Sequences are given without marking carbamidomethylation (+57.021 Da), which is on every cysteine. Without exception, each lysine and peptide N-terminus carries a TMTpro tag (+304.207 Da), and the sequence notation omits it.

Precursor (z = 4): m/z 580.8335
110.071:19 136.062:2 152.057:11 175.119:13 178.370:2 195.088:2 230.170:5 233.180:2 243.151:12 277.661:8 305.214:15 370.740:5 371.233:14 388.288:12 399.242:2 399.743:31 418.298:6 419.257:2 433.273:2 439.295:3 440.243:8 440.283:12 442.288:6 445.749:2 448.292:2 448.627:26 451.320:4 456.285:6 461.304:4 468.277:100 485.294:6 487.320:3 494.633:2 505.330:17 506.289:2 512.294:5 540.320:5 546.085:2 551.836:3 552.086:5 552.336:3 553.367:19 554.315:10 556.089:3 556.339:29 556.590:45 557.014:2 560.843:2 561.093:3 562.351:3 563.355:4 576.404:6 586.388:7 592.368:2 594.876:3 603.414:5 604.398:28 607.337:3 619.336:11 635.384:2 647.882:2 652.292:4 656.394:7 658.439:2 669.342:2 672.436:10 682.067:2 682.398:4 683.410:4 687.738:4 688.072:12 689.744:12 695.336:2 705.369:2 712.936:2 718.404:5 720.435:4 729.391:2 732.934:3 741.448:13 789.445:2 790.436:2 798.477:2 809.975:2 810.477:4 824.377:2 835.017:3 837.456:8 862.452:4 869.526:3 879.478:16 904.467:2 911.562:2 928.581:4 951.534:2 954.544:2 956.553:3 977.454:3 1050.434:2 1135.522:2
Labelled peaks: immonium H at 110.071; y1 at 175.119; internal HG at 195.088; y4++ at 243.151; y5-H3PO4++ at 277.661; tag ion at 305.214; b4++ at 371.233; b5++ at 399.743; b1 at 418.298; y8-H3PO4++ at 440.243; b7+++ at 448.627; b6++ at 456.285; y4 at 485.294; b2-H2O at 487.320; b2 at 505.330; y5-H3PO4 at 554.315; precursor-H3PO4++++ at 556.339; precursor-H3PO4++++ 13C at 556.590; b10+++ at 557.014; a3 at 576.404; b3-H2O at 586.388; internal GLK at 603.414; b3 at 604.398; y5 at 652.292; y9-H3PO4++ at 656.394; y6-H3PO4 at 669.342; b7++ at 672.436; y10-H3PO4++ at 712.936; y11++ at 790.436; b5 at 798.477; y12-H3PO4++ at 809.975; b10++ at 835.017; b11-H3PO4++ at 869.526; y8-H3PO4 at 879.478; b6 at 911.562; y8 at 977.454
Proposed peptide: LSVHGLKPLDS(ph)PGRR (0.99)
Modified residues: phosphorylation on S11
Theoretical neutral mass: 2319.3073 Da
Mass error: -1.1 ppm
Bonds covered: 10 of 14
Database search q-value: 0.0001
Protein: Thyroid hormone receptor interactor 11 (Trip11, B2RY51)
Organism: Mus musculus
Measured neutral mass: 2319.305 Da
Order taken from the database: P8-D10, P12-R14

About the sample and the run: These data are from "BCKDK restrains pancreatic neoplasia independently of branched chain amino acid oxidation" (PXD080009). Sample source (organism): Mus musculus. Recorded for this sample: material: pancreas tissue; extract: phosphopeptide enrichment (Fe-NTA). The protein sample was treated with trypsin for digestion. Run on Orbitrap Fusion Lumos, fragmented with HCD.